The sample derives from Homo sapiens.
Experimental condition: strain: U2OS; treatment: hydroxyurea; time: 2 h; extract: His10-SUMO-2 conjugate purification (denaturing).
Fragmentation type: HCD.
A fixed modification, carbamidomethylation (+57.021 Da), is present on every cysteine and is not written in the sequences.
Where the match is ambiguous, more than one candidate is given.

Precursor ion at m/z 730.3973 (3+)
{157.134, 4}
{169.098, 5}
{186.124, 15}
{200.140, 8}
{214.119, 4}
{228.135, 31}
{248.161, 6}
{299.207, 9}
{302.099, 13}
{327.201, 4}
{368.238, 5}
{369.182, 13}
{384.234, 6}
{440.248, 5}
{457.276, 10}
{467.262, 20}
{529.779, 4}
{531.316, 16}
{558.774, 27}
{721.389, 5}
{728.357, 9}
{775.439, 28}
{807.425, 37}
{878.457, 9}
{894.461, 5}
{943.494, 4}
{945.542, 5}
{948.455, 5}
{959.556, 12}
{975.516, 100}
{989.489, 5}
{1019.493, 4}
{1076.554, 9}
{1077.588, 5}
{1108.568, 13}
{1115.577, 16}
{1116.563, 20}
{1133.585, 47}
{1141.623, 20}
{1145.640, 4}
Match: [+43.0058]-AYGPGLKGGLVGTPAPFSIDTK, 90%
PTMs: carbamylation on the N-terminus
Chemical formula: C100H157N25O30
Theoretical neutral mass: 2188.1528 Da
Matched intensity: 55%
Protein's organism: Homo sapiens
Measured neutral mass: 2188.170 Da
Stretches of unproven order: A1-V11, P16-D20, T21-K22
Marked peaks: {"975.516": "y9", "1133.585": "y11", "807.425": "y7", "228.135": "internal GGL", "1116.563": "y11-NH3", "1115.577": "y11-H2O", "186.124": "internal KG", "1076.554": "y10", "878.457": "y8", "299.207": "internal GLK", "248.161": "y2", "169.098": "internal PA", "721.389": "y15-H2O++", "529.779": "y10-H2O++", "327.201": "internal GGLV"}